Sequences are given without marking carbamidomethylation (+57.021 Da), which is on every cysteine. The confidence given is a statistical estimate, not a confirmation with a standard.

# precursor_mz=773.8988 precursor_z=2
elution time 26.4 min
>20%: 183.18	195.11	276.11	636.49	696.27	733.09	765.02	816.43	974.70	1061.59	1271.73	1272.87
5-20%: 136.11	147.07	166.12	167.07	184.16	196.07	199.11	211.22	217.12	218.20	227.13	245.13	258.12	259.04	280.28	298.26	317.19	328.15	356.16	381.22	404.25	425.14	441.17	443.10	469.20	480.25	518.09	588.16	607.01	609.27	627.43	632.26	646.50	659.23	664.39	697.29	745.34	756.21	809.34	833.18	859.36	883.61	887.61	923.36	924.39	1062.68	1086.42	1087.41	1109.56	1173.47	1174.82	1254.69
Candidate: QM(+15.99)PLSSAGLQNSVAK - almost certain, 99%
Mods: oxidation on M2; Monoisotopic mass: 1545.7821 Da; Mass error: +0.6 ppm; Share of listed intensity explained: 55%; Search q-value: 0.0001; From protein: MAP7 domain-containing protein 3 (MAP7D3, Q8IWC1); Residues: 199-213; Protein's organism: Homo sapiens; Observed mass: 1545.783 Da
Peak labels: 147.07 -> y1, 218.20 -> y2, 258.12 -> b2-H2O, 276.11 -> b2, 317.19 -> y3, 356.16 -> b3-NH3, 404.25 -> y4, 469.20 -> b4-NH3, 588.16 -> y12 2+, 627.43 -> y13-H2O 2+, 632.26 -> a6, 636.49 -> y13 2+, 646.50 -> y6, 765.02 -> precursor-H2O 2+, 816.43 -> y8, 883.61 -> b9-H2O, 887.61 -> y9, 974.70 -> y10, 1061.59 -> y11, 1062.68 -> y11 M+1, 1174.82 -> y12, 1254.69 -> y13-NH3, 1271.73 -> y13, 1272.87 -> y13 M+1

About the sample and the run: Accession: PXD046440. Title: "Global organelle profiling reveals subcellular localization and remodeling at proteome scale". Species listed for the study: Homo sapiens and Human coronavirus OC43. Sample details: strain: HEK293; material: cells. The digestion used trypsin. MS instrument: Orbitrap Fusion Lumos | fragmentation: HCD. Fragments were measured at unit resolution, so match them within 0.5 m/z.